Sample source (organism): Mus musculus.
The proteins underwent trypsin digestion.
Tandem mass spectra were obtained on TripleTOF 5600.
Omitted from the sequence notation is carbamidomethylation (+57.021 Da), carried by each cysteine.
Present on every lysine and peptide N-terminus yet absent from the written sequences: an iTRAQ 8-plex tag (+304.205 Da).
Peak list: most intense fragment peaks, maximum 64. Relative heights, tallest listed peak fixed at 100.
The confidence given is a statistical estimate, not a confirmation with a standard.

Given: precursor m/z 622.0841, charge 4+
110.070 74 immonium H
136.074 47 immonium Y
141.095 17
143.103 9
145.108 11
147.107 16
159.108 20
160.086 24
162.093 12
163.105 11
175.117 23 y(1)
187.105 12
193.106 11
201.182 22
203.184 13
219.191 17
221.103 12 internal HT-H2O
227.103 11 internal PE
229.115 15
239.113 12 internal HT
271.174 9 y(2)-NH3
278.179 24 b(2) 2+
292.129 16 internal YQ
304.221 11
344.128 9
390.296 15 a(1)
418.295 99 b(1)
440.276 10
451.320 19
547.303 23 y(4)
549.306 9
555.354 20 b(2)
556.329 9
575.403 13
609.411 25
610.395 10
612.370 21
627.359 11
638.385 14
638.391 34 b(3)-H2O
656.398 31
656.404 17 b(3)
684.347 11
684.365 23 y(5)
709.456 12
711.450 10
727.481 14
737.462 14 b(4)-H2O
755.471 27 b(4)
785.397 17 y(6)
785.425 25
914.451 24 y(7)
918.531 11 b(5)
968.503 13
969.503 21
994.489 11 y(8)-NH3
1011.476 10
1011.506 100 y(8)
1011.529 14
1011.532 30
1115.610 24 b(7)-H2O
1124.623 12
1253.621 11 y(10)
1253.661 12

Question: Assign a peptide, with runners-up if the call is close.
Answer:
#1 LHTVYQSVELPETHQMLR (prob. 0.99)

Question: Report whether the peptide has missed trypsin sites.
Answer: Missed cleavages: none.